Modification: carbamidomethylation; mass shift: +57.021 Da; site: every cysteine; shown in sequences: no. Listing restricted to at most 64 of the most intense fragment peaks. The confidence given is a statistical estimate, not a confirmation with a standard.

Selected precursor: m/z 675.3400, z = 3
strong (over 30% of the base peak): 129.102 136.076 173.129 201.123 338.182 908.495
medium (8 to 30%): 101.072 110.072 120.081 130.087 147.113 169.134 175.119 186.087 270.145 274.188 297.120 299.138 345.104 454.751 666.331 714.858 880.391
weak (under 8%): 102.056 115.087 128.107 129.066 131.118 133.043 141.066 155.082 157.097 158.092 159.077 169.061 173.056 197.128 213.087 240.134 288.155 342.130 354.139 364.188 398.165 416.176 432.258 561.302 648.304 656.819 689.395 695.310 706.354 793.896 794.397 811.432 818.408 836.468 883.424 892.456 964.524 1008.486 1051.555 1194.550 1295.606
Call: QGQGQLVTCSGAFKEGSLR picked at isotope +1, 90%
Modified residues: only the fixed ones
Chemical formula: C84H139N27O29S
Backbone bonds with an ion: 10 of 18
Organism: Homo sapiens
Order taken from the database: Q1-G2, Q3-L6, T8-C9, G11-A12, G16-L18
Matched peaks: 101.072 a1 | 102.056 immonium E | 120.081 immonium F | 133.043 immonium C(cam) | 158.092 a2 | 169.061 b2-NH3 | 175.119 y1 | 186.087 b2 | 297.120 b3-NH3 | 354.139 b4-NH3 | 432.258 y4 | 561.302 y5 | 648.304 y12-NH3++ | 656.819 y12++ | 689.395 y6 | 706.354 y13++ | 818.408 y15-NH3++ | 836.468 y7 | 964.524 y9 | 1051.555 y10 | 1194.550 y11-NH3 | 1295.606 y12-NH3

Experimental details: Sample source (organism): Homo sapiens. Conditions of this sample: material: peripheral blood mononuclear cells; treatment: untreated control; extract: nuclear proteins; method: Q Exactive LC-MS/MS. For digestion, trypsin was used. The fragments were produced by HCD.